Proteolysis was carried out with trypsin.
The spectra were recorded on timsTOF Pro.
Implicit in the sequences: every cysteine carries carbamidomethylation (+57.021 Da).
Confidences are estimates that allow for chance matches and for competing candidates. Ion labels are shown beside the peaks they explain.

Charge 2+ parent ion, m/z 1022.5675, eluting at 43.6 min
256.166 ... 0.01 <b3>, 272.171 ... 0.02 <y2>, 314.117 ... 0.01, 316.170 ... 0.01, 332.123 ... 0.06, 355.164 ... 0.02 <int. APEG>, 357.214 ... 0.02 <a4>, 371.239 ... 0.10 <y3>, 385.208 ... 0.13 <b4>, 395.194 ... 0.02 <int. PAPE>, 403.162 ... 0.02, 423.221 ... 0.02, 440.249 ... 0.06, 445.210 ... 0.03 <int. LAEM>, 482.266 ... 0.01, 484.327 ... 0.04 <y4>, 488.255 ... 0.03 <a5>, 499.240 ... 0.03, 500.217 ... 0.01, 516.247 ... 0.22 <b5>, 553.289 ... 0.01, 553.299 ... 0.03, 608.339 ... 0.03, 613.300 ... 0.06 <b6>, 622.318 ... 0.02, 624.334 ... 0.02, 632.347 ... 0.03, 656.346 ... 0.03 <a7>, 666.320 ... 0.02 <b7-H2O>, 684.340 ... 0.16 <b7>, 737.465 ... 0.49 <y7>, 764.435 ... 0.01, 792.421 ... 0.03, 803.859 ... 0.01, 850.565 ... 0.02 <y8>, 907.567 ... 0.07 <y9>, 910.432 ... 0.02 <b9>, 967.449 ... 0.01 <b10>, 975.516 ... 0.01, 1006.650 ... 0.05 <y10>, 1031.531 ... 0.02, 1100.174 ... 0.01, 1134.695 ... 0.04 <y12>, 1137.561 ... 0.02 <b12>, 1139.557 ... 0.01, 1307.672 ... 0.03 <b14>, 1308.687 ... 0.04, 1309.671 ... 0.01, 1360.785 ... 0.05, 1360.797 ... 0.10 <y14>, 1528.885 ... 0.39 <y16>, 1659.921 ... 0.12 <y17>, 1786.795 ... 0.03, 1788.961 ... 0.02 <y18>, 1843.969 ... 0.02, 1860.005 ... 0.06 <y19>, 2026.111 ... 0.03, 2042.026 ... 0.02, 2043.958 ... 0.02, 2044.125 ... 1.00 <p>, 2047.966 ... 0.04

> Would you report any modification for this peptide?
No, nothing to report.

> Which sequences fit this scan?
ALAEMPAPEGAVGIPGVIVPR, 99%